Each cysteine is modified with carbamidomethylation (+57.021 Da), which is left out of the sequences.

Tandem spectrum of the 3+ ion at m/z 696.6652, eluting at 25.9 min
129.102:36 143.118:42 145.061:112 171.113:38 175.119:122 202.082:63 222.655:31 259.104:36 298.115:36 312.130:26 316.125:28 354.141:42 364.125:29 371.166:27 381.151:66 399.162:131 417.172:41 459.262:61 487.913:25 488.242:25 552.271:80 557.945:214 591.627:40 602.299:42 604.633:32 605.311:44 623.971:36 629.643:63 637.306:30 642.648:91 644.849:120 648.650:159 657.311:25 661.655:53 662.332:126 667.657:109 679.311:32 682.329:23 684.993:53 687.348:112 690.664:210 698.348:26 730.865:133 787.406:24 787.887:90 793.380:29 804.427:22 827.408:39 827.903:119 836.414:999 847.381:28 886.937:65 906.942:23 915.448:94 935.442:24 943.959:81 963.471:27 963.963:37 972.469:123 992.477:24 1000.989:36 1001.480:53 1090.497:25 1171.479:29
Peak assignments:
ion	m/z
y1	175.119
y3++	222.655
y7	804.427
y8++	459.262
y10++	605.311
y11++	662.332
y12++	730.865
y13++	787.887
y14++	836.414
y15++	886.937
y16++	915.448
y17++	943.959
y17+++	629.643
y18++	972.469
y18+++	648.650
y19++	1000.989
y19+++	667.657
b2	145.061
b3	202.082
b4	259.104
b5	316.125
b6	417.172
b12	1171.479
y7-NH3	787.406
y14-H2O++	827.408
y14-NH3++	827.903
y16-NH3++	906.942
y17-NH3++	935.442
y18-H2O++	963.471
y18-NH3++	963.963
b5-H2O	298.115
b6-H2O	399.162
precursor-H2O+++	690.664
Sequence: SGGGGTPNHNYELSGSELRR
Confidence: confident, 99%
Modifications: none
Molecular formula: C85H134N30O32
Precursor mass error: -2.0 ppm
Backbone bonds with an ion: 14 of 19
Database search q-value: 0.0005
Protein: Uncharacterized protein (LOC127362983, A0A8C4DQW5)
Species: Dicentrarchus labrax
Peptide ends: one end was not made by the enzyme
Residues whose order the peaks leave open: Y11-E12, S14-E17, L18-R19

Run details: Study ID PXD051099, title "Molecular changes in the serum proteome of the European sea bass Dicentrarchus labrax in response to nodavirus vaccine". Source species: Dicentrarchus labrax. Recorded for this sample: material: blood serum. The digest was prepared with trypsin. Spectrometer: Orbitrap Exploris 480.